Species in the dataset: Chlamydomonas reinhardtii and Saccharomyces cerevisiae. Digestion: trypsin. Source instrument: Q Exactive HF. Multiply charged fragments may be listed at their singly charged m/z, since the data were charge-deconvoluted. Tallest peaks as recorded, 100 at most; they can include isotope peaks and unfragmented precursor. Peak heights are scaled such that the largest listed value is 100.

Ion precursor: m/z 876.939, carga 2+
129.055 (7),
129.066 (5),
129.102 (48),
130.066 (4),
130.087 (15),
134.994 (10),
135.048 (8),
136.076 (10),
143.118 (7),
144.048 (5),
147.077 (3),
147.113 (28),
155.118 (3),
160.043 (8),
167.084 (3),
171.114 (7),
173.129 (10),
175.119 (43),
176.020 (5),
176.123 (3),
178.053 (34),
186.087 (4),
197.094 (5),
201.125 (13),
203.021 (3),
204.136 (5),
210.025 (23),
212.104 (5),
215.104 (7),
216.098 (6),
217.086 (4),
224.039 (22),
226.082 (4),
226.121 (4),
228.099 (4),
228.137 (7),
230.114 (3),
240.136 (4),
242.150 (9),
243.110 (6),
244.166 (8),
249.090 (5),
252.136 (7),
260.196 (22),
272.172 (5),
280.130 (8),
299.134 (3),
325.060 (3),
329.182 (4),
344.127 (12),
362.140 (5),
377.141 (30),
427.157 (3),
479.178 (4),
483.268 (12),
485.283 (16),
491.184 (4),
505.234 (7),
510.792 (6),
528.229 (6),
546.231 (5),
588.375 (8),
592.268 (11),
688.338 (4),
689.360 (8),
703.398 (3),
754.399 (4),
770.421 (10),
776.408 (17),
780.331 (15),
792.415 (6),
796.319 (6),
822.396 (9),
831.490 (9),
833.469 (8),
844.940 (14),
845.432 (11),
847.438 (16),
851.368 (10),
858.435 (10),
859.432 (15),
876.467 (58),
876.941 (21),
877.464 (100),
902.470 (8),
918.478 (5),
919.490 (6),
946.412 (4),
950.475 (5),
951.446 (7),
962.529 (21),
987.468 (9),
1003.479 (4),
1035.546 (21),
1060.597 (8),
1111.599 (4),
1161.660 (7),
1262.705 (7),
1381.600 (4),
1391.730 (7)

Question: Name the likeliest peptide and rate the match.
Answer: [+42.0106]-ATM[+15.9949]ETTTQKDTNILK 99%

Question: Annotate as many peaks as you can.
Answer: 129.10 y1-H2O, 147.11 y1, 260.20 y2, 876.94 precursor²⁺, 130.09 y1-NH3, 844.94 precursor-CH4SO²⁺, 344.13 b3-H2O, 831.49 y7, 1060.60 y9, 588.38 y5, 1262.71 y11, 1391.73 y12, 1161.66 y10, 215.10 b2, 528.23 b5-CH4SO, 197.09 b2-H2O, 362.14 b3, 491.18 b4, 703.40 y6

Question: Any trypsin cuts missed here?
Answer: n = 1; after K9.

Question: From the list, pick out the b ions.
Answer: b2, b3 and b4.